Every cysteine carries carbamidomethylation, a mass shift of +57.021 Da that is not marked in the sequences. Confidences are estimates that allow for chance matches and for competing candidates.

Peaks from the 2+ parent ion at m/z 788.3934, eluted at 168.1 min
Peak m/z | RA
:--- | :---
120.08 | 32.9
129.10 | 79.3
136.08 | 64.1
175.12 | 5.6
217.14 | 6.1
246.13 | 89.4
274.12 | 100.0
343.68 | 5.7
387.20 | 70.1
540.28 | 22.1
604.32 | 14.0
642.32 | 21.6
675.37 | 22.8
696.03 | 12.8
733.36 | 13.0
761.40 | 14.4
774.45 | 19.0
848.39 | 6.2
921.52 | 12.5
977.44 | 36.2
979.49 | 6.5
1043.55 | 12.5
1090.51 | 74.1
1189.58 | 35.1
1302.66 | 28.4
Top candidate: CILVIEDEPNFAR
Posterior probability: 99%
Elemental formula: C69H110N18O22S
Theoretical neutral mass: 1574.7763 Da
Precursor mass error: -2.6 ppm
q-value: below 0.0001
Protein match: histidine kinase (PP_3761, Q88GG3)
Species: Pseudomonas putida
Measured neutral mass: 1574.772 Da
Residues whose order the peaks leave open: C1-I2, P9-A12
Ions assigned:
120.08 → F immonium
175.12 → y1
246.13 → a2
274.12 → b2
387.20 → b3
604.32 → y5
733.36 → y6
848.39 → y7
977.44 → y8
1090.51 → y9
1189.58 → y10
1302.66 → y11

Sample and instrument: The sample comes from Pseudomonas putida KT2440. Experimental condition: strain: PaW85 (KT2440 isogenic); material: whole cells; genotype: truA deletion; medium: M9 glucose + casamino acids; time: mid-log phase. The enzyme used for digestion was trypsin. The peptides were measured on LTQ Orbitrap XL.